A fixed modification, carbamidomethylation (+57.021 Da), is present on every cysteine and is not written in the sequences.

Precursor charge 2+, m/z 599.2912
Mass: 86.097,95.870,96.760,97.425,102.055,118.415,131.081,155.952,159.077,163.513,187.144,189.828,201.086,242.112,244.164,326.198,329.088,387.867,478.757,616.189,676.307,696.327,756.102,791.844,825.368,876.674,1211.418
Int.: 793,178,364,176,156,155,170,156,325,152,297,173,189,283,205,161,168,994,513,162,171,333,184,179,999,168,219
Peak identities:
696.327 → y6
825.368 → y7
159.077 → b2
242.112 → b3-H2O
131.081 → a2
86.097 → immonium L/I
102.055 → immonium E
Candidate peptides:
* SATIESDTFAR (strong)
Molecular formula: C50H80N14O20 | Precursor mass error: +0.4 ppm | Explained intensity: 38% | Cleavages seen: 3 of 10 | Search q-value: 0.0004 | From protein: Choline/carnitine acyltransferase domain-containing protein (TRIADDRAFT_20587, B3RP88) | Measured neutral mass: 1196.568 Da

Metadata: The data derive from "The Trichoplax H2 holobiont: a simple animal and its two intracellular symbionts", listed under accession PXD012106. The analysed material came from Trichoplax sp. H2. The sample: material: whole animals. Proteolysis was carried out with trypsin. Recorded with HCD fragmentation (instrument: Q Exactive).